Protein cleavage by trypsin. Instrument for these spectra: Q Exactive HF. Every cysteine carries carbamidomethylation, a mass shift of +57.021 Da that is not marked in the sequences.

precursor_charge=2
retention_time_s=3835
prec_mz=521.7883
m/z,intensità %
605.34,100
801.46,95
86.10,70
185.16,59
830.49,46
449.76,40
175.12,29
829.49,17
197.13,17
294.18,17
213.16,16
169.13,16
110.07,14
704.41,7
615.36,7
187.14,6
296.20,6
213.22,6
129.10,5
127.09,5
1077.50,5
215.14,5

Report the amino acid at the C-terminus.
Arginine [R].

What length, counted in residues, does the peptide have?
10 residues.

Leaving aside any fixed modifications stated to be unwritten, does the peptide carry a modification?
No, none to report.

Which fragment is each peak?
{"175.12": "y1 +R", "605.34": "y5", "704.41": "y6 +V", "801.46": "y7 +P", "449.76": "y8 2+ +P", "169.13": "int(PV-CO)", "197.13": "int(PV)", "294.18": "int(PPV)"}

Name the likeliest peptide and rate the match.
- SGPPVPFSVR, very strong, 99%

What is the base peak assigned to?
Ion y5 is the peak at m/z 605.34: the last 5 residues (PFSVR), charge 1+.

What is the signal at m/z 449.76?
You are looking at y8 2+ at m/z 449.76, which corresponds to the last 8 residues (PPVPFSVR), charge 2+.

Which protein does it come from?
Kojibiose phosphorylase (MLI01_04840, A0A4Y4B456, Microbacterium maritypicum), residues 764 to 773; it is shared, with other genes numbering 3.

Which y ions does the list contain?
y1, y5, y6, y7 and y8.